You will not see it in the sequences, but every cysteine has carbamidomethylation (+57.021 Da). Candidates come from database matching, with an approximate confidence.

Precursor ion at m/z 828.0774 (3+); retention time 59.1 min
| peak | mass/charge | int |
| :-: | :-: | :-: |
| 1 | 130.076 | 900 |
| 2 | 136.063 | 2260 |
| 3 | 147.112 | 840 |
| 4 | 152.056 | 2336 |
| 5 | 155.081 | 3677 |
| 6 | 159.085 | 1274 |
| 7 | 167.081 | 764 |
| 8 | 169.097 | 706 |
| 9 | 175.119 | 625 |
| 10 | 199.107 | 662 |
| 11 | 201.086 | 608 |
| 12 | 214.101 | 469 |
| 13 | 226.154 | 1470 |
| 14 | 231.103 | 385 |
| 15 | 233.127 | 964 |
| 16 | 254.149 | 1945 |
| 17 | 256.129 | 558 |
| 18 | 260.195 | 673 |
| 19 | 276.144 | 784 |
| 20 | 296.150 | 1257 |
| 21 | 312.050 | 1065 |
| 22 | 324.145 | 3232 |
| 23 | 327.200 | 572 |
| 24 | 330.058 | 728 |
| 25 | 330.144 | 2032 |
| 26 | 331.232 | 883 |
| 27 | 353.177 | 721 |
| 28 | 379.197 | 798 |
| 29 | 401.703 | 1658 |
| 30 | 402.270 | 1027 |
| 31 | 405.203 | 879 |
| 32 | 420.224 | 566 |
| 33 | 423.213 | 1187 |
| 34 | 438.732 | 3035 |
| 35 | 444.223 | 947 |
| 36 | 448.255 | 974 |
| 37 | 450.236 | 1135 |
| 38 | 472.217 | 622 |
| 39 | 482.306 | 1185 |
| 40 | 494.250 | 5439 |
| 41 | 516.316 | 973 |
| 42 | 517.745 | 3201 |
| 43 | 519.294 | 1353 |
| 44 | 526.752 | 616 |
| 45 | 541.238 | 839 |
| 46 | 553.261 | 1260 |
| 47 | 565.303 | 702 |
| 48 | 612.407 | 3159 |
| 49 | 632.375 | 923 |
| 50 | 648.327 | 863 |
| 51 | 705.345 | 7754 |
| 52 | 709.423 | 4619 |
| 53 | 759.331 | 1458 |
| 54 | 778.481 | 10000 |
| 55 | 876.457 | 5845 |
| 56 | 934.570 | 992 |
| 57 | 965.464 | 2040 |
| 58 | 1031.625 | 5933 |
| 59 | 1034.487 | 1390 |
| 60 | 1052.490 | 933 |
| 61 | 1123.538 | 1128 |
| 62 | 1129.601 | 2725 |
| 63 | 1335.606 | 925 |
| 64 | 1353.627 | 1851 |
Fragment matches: 147.112 = y1 +K | 260.195 = y2 +L | 331.232 = y3 +A | 402.270 = y4 +A | 612.407 = y6 +PI | 876.457 = y8 +PS[Phospho] | 438.732 = y8²⁺ | 1129.601 = y11 +PGV | 565.303 = y11²⁺ | 324.145 = b2 +HW | 423.213 = b3 +V | 494.250 = b4 +A | 648.327 = b6 +PG | 705.345 = b7 +G | 353.177 = b7²⁺ | 401.703 = b8²⁺ +P | 965.464 = b9 +Y | 1052.490 = b10 +S | 526.752 = b10²⁺ | 1123.538 = b11 +A | 1353.627 = b13 +ET | 778.481 = y8-H3PO4 | 934.570 = y10-H3PO4 | 1031.625 = y11-H3PO4 | 516.316 = y11-H3PO4²⁺ | 405.203 = b3-H2O | 1034.487 = b10-H2O | 517.745 = b10-H2O²⁺ | 553.261 = b11-H2O²⁺ | 1335.606 = b13-H2O | 296.150 = a2 | 155.081 = internal PG | 169.097 = internal AP | 199.107 = internal TP | 201.086 = internal AE | 254.149 = internal PGV | 256.129 = internal TPG | 472.217 = internal PGGPY
Sequence: HWVAPGGPYSAETPGVPS[Phospho]PIAALK [near certain, 99%]
Modifications: phosphorylation on S18
Calculated monoisotopic mass: 2481.2094 Da
Bonds covered: 16 of 23
Protein: Interferon regulatory factor 2-binding protein 1 (IRF2BP1, Q8IU81)
Protein positions: 404-427
Taxon: Homo sapiens
Residues whose order the peaks leave open: H1-W2, P5-G6, E12-T13, P14-V16, P17-S18, P19-I20

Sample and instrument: The sample was obtained from Homo sapiens. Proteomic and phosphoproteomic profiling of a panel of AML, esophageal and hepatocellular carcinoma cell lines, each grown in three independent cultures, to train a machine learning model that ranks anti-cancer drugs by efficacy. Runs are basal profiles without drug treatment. The peptides come from proteins digested with trypsin. Source instrument: Q Exactive Plus.